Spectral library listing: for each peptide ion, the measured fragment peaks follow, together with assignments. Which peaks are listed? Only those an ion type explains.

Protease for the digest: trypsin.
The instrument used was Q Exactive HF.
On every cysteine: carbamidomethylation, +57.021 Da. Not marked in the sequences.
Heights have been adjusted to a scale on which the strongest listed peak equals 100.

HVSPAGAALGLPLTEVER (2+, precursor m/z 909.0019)
175.1198/31% [y_1]; 209.1402/82% [a_2]; 237.1346/86% [b_2]; 324.1672/40% [b_3]; 843.4528/27% [y_7]
1013.5525/32% [y_9]; 1126.6394/14% [y_10]; 1197.6772/11% [y_11]; 1268.7030/7% [y_12]; 1325.7513/12% [y_13]
1493.8335/79% [y_15]; 1580.8727/100% [y_16]
Confidence: high, 99%

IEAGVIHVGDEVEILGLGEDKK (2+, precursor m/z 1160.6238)
243.1333/14% [b_2]; 244.1287/14% [internal DK]; 275.2076/37% [y_2]; 350.2175/8% [internal VIH]; 357.1764/23% [internal EAGV]
371.1912/15% [b_4]; 442.2645/17% [a_5]; 470.2596/38% [b_5]; 576.2982/38% [y_5]; 583.3424/16% [b_6]
692.4034/19% [a_7]; 720.4038/67% [b_7]; 746.4018/44% [y_7]; 791.4735/13% [a_8]; 819.4745/48% [b_8]
859.4888/25% [y_8]; 869.4570/44% [y_16^2]; 925.9982/28% [y_17^2]; 972.5637/16% [y_9]; 991.5114/19% [b_10]
1039.5630/24% [y_20^2]; 1101.6061/8% [y_10]; 1151.5979/22% [parent-H2O^2]; 1200.6802/8% [y_11]; 1219.6077/16% [b_12]
1329.7158/16% [y_12]; 1348.6746/31% [b_13]; 1461.7472/23% [b_14]; 1501.7709/100% [y_14]; 1574.8204/20% [b_15]
1600.8365/52% [y_15]; 1631.8562/15% [b_16]; 1737.9022/59% [y_16]; 1744.9253/16% [b_17]; 1851.0046/23% [y_17]
2046.0009/17% [b_20]
Confidence: high, 99%

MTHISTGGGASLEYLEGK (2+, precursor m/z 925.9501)
129.1022/30% [y_1-H2O]; 130.0868/7% [y_1-NH3]; 136.0752/38% [Imm-Y]; 147.1120/15% [y_1]; 204.1341/17% [y_2]
223.1552/13% [internal HI-CO]; 251.1490/11% [internal HI]; 315.1655/10% [y_3-H2O]; 352.1431/41% [b_3-H2O]; 370.1545/100% [b_3]
455.2461/9% [a_4]; 483.2382/18% [b_4]; 609.3209/31% [y_5]; 738.3636/13% [y_6]; 809.9125/13% [y_16^2]
1095.5070/13% [b_12-H2O]; 1105.5437/10% [y_11-H2O]; 1180.5817/17% [y_12]; 1281.6244/12% [y_13]; 1368.6714/55% [y_14]
1481.7251/14% [y_15]
Confidence: high, 99%

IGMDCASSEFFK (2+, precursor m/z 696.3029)
104.0530/98% [Imm-M]; 120.0808/100% [Imm-F]; 129.1021/95% [y_1-H2O]; 130.0857/48% [y_1-NH3]; 143.1178/26% [a_2]
147.1124/92% [y_1]; 171.1126/68% [b_2]; 294.1800/39% [y_2]; 441.2483/32% [y_3]; 657.3226/24% [y_5]
744.3513/61% [y_6]; 815.3870/52% [y_7]; 975.4197/49% [y_8]; 1090.4417/71% [y_9]; 1278.5122/51% [y_11]
Confidence: high, 99%